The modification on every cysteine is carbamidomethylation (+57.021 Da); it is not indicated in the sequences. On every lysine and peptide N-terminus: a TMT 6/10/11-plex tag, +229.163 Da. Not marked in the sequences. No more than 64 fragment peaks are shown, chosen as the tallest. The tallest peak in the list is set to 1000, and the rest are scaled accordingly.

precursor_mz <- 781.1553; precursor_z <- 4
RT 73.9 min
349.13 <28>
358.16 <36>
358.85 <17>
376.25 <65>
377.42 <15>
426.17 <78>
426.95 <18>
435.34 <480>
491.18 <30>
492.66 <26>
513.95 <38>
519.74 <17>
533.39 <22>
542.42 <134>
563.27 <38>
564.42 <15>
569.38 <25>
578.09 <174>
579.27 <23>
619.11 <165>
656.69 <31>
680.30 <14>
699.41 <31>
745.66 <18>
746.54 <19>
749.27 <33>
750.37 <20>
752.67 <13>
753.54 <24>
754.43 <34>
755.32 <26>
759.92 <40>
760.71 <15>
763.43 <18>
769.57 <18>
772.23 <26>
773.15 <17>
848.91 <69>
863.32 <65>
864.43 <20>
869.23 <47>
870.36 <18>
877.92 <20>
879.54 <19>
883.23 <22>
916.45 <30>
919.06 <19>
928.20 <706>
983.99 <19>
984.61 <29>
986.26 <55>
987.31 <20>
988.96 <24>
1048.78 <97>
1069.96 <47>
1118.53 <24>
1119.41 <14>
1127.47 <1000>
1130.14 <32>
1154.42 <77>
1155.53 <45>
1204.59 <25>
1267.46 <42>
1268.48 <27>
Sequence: SLIGNGQSPALPRPHSPLSAHAGNSPQDS
Match probability: 0.90
Other contenders: none
PTMs: only the fixed ones
Formula: C130[13C]4H214N41[15N]O44
Share of listed intensity explained: 33%
Bonds covered: 6 of 28
Protein: Microtubule-associated serine/threonine-protein kinase 4 (Mast4, Q811L6)
Protein positions: 231-259
Species: Mus musculus
Observed mass: 3120.592 Da
Specificity: one end was not made by the enzyme
Order not shown by the fragments: S1-N5, G6-S8, P12-H15, S16-S29
Fragment annotation:
349.13 <28> = unknown
358.16 <36> = unknown
358.85 <17> = unknown
376.25 <65> = unknown
377.42 <15> = unknown
426.17 <78> = unknown
426.95 <18> = unknown
435.34 <480> = unknown
491.18 <30> = unknown
492.66 <26> = unknown
513.95 <38> = unknown
519.74 <17> = unknown
533.39 <22> = unknown
542.42 <134> = b9^2
563.27 <38> = unknown
564.42 <15> = unknown
569.38 <25> = unknown
578.09 <174> = b10^2
579.27 <23> = unknown
619.11 <165> = y18^3
656.69 <31> = unknown
680.30 <14> = unknown
699.41 <31> = unknown
745.66 <18> = unknown
746.54 <19> = unknown
749.27 <33> = unknown
750.37 <20> = unknown
752.67 <13> = unknown
753.54 <24> = unknown
754.43 <34> = unknown
755.32 <26> = unknown
759.92 <40> = unknown
760.71 <15> = unknown
763.43 <18> = unknown
769.57 <18> = unknown
772.23 <26> = unknown
773.15 <17> = unknown
848.91 <69> = unknown
863.32 <65> = unknown
864.43 <20> = unknown
869.23 <47> = unknown
870.36 <18> = unknown
877.92 <20> = b15^2
879.54 <19> = unknown
883.23 <22> = unknown
916.45 <30> = unknown
919.06 <19> = unknown
928.20 <706> = y18^2
983.99 <19> = unknown
984.61 <29> = unknown
986.26 <55> = b8
987.31 <20> = b8+i
988.96 <24> = unknown
1048.78 <97> = unknown
1069.96 <47> = unknown
1118.53 <24> = unknown
1119.41 <14> = unknown
1127.47 <1000> = unknown
1130.14 <32> = unknown
1154.42 <77> = b10
1155.53 <45> = b10+i
1204.59 <25> = y24^2
1267.46 <42> = b11
1268.48 <27> = b11+i

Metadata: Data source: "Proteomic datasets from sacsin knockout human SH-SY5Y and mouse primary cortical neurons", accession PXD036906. Source species: Mus musculus. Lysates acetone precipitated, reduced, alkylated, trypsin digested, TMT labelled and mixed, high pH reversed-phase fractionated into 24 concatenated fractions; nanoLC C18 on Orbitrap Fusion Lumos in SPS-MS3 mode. Peptides were produced with trypsin as the protease. Tandem mass spectra were obtained by CID. Fragment tolerance: 0.5 m/z.